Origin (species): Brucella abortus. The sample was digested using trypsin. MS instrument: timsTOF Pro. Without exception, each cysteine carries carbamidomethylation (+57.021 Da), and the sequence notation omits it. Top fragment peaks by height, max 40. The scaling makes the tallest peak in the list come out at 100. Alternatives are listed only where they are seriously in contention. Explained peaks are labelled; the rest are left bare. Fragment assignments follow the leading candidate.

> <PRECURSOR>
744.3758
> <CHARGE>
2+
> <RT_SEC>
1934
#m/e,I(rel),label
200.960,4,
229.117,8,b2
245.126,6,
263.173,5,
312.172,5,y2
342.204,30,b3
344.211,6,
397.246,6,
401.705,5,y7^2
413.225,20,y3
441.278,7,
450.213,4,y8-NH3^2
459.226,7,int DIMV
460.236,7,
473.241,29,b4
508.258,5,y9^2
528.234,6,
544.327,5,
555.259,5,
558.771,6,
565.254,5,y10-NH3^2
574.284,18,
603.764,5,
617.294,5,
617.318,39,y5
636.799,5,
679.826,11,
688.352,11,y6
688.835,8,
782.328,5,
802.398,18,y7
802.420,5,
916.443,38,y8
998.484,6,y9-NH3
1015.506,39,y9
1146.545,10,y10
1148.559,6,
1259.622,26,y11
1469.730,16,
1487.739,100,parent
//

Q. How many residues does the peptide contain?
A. The peptide has 13 residues.

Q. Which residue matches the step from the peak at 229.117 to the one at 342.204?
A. The interval measures 113.087 and matches leucine or isoleucine (L/I), residue mass 113.084.

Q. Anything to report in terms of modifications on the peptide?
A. Modifications to report: none.

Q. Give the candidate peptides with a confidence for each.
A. IDIMVNNAGFTHR (high)

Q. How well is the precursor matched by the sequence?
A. The calculated value is m/z 744.3748, and the resulting error is +1.3 ppm.

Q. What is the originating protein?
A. Oxidoreductase, short-chain dehydrogenase/reductase family (BruAb2_0455, Q578Q6), residues 81 to 93.

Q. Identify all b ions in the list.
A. b2, b3 and b4.

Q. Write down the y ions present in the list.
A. y2, y3, y5, y6, y7, y8, y9, y10 and y11.